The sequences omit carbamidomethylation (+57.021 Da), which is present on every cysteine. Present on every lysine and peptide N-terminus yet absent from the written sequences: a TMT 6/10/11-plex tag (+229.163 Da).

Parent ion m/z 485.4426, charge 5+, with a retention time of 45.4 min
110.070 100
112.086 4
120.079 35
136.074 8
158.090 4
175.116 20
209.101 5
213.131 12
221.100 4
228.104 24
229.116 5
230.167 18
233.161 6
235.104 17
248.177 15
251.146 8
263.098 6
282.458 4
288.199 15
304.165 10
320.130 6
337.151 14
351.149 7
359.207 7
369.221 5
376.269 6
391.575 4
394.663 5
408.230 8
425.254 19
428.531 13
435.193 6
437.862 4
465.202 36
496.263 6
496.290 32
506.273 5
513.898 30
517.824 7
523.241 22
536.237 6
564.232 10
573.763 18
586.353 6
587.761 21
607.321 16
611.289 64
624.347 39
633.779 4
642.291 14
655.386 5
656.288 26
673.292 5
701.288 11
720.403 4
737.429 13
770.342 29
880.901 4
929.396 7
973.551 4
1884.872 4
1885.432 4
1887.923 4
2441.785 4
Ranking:
  EHDYRDEHLDFIQAHLR [secure, 99%]
Elemental formula: C104[13C]4H160N31[15N]O32
Monoisotopic mass: 2422.1981 Da
Bonds covered: 13 of 16
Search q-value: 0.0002
From protein: Cytoplasmic dynein 1 light intermediate chain 2 (Dync1li2, Q6PDL0)
Residues: 243-259
Species: Mus musculus
Measured neutral mass: 2422.177 Da
Order taken from the database: Y4-D6, L9-D10
Assignments: 110.070 imm H | 112.086 imm R-NH3 | 120.079 imm F | 136.074 imm Y | 158.090 y(1)-NH3 | 175.116 y(1) | 209.101 internal-AH | 213.131 y(3)++ | 229.116 internal-LD | 230.167 cleaved tag | 235.104 internal-DF-CO | 251.146 internal-HL | 263.098 internal-DF | 288.199 y(2) | 304.165 y(5)-NH3++ | 359.207 b(1) | 369.221 y(6)++ | 408.230 y(3)-NH3 | 425.254 y(3) | 435.193 internal-DYR | 437.862 b(8)+++ | 496.263 b(2) | 496.290 y(4) | 513.898 b(10)+++ | 523.241 b(6)++ | 564.232 internal-YRDE | 587.761 b(7)++ | 607.321 y(5)-NH3 | 611.289 b(3) | 624.347 y(5) | 656.288 b(8)++ | 720.403 y(6)-NH3 | 737.429 y(6) | 770.342 b(10)++

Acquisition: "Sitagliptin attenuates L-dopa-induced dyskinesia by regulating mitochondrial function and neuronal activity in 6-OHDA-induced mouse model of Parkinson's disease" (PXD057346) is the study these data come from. The sample was sourced from Mus musculus. Recorded for this sample: run type: fraction series; material: striatum; mixed conditions: vehicle + L-dopa and sitagliptin + L-dopa; fraction: fraction 11. The digestion used trypsin. Mass spectrometer Orbitrap Exploris 240, fragmentation HCD.